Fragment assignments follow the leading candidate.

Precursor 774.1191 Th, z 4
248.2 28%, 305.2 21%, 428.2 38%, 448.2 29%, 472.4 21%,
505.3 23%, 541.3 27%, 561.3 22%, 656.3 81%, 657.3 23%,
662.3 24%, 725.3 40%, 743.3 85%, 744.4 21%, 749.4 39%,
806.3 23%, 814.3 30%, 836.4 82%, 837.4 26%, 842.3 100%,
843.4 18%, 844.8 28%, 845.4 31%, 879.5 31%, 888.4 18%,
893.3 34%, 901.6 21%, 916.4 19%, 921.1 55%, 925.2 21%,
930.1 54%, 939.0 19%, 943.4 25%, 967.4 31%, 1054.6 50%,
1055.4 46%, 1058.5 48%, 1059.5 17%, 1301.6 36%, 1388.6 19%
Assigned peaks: y2 (248.2); y4 (448.2); y5 (561.3); y6 (662.3); y7 (749.4); y8 (836.4); y9 (967.4); y10 (1054.6); b4 (428.2); b5 (541.3); b6 (656.3); b7 (743.3); b8 (842.3); b9 (943.4); b9 2+ (472.4); b10 (1058.5); b12 (1301.6); b13 (1388.6); b17 2+ (939.0); b7-H2O (725.3); b16-H2O 2+ (879.5); b17-H2O 2+ (930.1); b6 isotope (657.3); b7 isotope (744.4); y8 isotope (837.4); b8 isotope (843.4); b10 isotope (1059.5)
Best candidate: RDGVLDSVTDQDSKD(+57.02)STYSMSSTLSLTK [0.40]; or RDGVLDSVTDQDSK(+57.02)DSTYSMSSTLSLTK [0.30]; or RDGVLDSVTDQD(+57.02)SKDSTYSMSSTLSLTK [0.05]
Positional isomers that this scan does not fully resolve.
Precursor neutral mass: 3092.447 Da

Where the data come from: The origin of the sample is Plasmodium berghei ANKA. The digesting enzyme was trypsin. Analysis was carried out on Orbitrap Fusion Lumos. Expect fragment mass errors of up to 0.5 m/z.